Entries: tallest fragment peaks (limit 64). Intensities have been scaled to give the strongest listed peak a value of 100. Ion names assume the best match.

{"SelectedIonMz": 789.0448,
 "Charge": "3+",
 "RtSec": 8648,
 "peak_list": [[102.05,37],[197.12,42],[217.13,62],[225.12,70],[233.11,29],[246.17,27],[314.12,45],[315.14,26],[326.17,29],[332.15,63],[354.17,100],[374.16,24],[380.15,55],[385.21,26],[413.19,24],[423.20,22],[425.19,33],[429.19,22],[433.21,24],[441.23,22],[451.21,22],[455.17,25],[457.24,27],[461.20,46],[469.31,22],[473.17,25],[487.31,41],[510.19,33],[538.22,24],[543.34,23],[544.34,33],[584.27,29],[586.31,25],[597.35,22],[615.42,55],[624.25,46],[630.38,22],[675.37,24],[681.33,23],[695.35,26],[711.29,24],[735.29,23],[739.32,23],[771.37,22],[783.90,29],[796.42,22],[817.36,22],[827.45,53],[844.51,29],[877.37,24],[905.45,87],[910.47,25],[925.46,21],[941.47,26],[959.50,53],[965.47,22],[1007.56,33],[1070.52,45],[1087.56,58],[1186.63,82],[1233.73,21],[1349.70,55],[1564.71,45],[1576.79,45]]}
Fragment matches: 326.17: a3; 354.17: b3; 461.20: int(PFSE); 538.22: b5-18; 615.42: y6; 675.37: y12^2; 827.45: y8-17; 905.45: y16^2; 959.50: y9; 1087.56: y10; 1186.63: y11; 1349.70: y12
Best match: (pyro)-QLESDPFSEYVQDNDKGAIVK (prob. 90%)
PTMs: cyclisation to pyroglutamate on the N-terminus
Calculated mass: 2364.1121 Da
Matched intensity: 30%
Backbone bonds with an ion: 7 of 20
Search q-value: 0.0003
Observed mass: 2364.113 Da
Stretches of unproven order: Q1-E3, S4-D5, P6-E9, D13-D15, K16-K21

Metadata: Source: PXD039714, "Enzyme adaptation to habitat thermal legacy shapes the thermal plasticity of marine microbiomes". Sediment microbial proteins extracted, stacking SDS-PAGE gel, in-gel trypsin digestion, C18 StageTip desalting, nanoLC C18 (75 µm x 15 cm) on TripleTOF 5600, searched against site metagenomes. Experimental condition: organism: marine sediment microbial community; material: marine sediment proteome. Peptides were generated by digestion with trypsin. Spectrometer: TripleTOF 5600.